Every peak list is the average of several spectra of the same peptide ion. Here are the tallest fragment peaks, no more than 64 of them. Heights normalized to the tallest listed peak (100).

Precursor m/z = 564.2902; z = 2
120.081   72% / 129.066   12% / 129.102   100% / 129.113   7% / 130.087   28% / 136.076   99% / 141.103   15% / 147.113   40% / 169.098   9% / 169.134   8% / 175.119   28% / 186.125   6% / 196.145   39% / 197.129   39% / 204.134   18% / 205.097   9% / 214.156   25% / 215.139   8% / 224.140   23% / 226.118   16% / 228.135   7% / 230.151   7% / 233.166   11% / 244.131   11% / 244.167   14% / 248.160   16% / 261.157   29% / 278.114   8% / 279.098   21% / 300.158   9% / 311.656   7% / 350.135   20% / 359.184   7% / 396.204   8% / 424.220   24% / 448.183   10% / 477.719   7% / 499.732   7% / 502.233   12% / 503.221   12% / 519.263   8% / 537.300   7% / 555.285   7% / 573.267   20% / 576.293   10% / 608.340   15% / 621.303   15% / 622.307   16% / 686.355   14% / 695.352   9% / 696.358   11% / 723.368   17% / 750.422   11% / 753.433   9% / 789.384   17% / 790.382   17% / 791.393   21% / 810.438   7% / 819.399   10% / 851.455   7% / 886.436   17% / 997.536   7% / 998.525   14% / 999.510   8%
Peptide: QLYDALYNK
Reliability: 0.99
Modified residues: none
Calculated mass: 1126.5659 Da
Explained intensity: 46%
Bonds covered: 8 of 8
Source protein: Glycerophosphodiester phosphodiesterase, periplasmic (glpQ, P09394)
Protein positions: 329-337
Organism: Escherichia coli
Order taken from the database: none
Assigned peaks:
120.081   72% "unassigned" / 129.066   12% "unassigned" / 129.102   100% "y1-H2O" / 129.113   7% "unassigned" / 130.087   28% "y1-NH3" / 136.076   99% "imm. Y" / 141.103   15% "unassigned" / 147.113   40% "y1" / 169.098   9% "unassigned" / 169.134   8% "unassigned" / 175.119   28% "unassigned" / 186.125   6% "unassigned" / 196.145   39% "unassigned" / 197.129   39% "unassigned" / 204.134   18% "unassigned" / 205.097   9% "unassigned" / 214.156   25% "a2" / 215.139   8% "unassigned" / 224.140   23% "b2-H2O" / 226.118   16% "unassigned" / 228.135   7% "unassigned" / 230.151   7% "unassigned" / 233.166   11% "unassigned" / 244.131   11% "y2-NH3" / 244.167   14% "unassigned" / 248.160   16% "unassigned" / 261.157   29% "y2" / 278.114   8% "unassigned" / 279.098   21% "unassigned" / 300.158   9% "internal DAL" / 311.656   7% "unassigned" / 350.135   20% "internal YDA" / 359.184   7% "unassigned" / 396.204   8% "unassigned" / 424.220   24% "y3" / 448.183   10% "unassigned" / 477.719   7% "unassigned" / 499.732   7% "unassigned" / 502.233   12% "b4-H2O" / 503.221   12% "unassigned" / 519.263   8% "unassigned" / 537.300   7% "y4" / 555.285   7% "parent-H2O++" / 573.267   20% "b5-H2O" / 576.293   10% "unassigned" / 608.340   15% "y5" / 621.303   15% "unassigned" / 622.307   16% "unassigned" / 686.355   14% "b6-H2O" / 695.352   9% "unassigned" / 696.358   11% "unassigned" / 723.368   17% "y6" / 750.422   11% "unassigned" / 753.433   9% "unassigned" / 789.384   17% "unassigned" / 790.382   17% "unassigned" / 791.393   21% "unassigned" / 810.438   7% "unassigned" / 819.399   10% "unassigned" / 851.455   7% "unassigned" / 886.436   17% "y7" / 997.536   7% "unassigned" / 998.525   14% "unassigned" / 999.510   8% "y8"

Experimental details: Origin (species): Escherichia coli. Fragmentation type: HCD.